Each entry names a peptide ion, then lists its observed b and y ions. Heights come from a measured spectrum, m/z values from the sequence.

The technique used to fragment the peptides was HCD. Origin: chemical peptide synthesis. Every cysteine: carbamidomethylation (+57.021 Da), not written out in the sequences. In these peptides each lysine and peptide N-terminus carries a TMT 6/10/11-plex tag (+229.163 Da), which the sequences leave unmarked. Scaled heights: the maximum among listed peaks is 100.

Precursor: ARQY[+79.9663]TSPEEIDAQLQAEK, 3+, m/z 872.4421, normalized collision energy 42
293.1871 4 b3++
301.2073 9 b1
376.2757 100 y1
414.7020 5 b4++
457.3084 15 b2
465.2258 9 b5++
505.3183 54 y2
508.7418 20 b6++
557.2682 4 b7++
576.3555 79 y3
621.7895 66 b8++
686.3108 63 b9++
704.4140 47 y4
742.8528 12 b10++
800.3663 61 b11++
817.4981 35 y5
835.8849 10 b12++
945.5566 8 y6
1016.4764 7 b6
1131.6207 6 y8
1242.5718 8 b8
1371.6144 12 b9
1599.7253 6 b11

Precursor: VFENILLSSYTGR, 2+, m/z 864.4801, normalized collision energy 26
175.1190 15 y1
232.1404 5 y2
329.2386 100 b1
333.1881 6 y3
476.3070 26 b2
496.2514 6 y4
583.2834 11 y5
605.3496 38 b3
670.3155 24 y6
719.3926 19 b4
783.3995 22 y7
832.4766 41 b5
896.4836 34 y8
945.5607 33 b6
1009.5677 11 y9
1058.6448 26 b7
1123.6106 26 y10
1145.6768 11 b8
1232.7089 4 b9
1252.6532 17 y11
1399.7216 54 y12
1496.8198 2 b11
1553.8413 4 b12

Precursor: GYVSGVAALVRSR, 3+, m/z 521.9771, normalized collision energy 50
175.1190 30 y1
209.6297 1 y3++
259.1639 2 y4++
262.1510 21 y2
287.1917 36 b1
315.7059 3 y5++
351.2245 3 y6++
386.7430 5 y7++
418.2521 3 y3
450.2550 100 b2
464.7880 2 y9++
508.3040 3 y10++
517.3205 4 y4
549.3234 36 b3
557.8382 1 y11++
630.4045 2 y5
636.3555 31 b4
693.3769 57 b5
701.4417 3 y6
772.4788 9 y7
792.4453 10 b6
863.4824 5 b7
871.5472 1 y8
928.5687 1 y9
934.5195 2 b8
1015.6007 3 y10

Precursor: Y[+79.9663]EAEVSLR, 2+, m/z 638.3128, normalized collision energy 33
175.1190 100 y1
288.2030 19 y2
375.2350 37 y3
473.1999 13 b1
474.3035 59 y4
602.2424 22 b2
603.3461 8 y5
673.2796 21 b3
674.3832 18 y6
802.3221 71 b4
901.3906 33 b5
988.4226 13 b6
1101.5067 10 b7

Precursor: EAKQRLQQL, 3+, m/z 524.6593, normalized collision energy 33
132.1019 37 y1
260.1605 33 y2
359.2128 70 b1
388.2191 7 y3
394.2575 100 b3++
430.2499 19 b2
458.2868 48 b4++
501.3031 37 y4
536.3374 26 b5++
571.8640 19 y7++
592.8794 30 b6++
607.3826 67 y8++
656.9087 30 b7++
657.4042 56 y5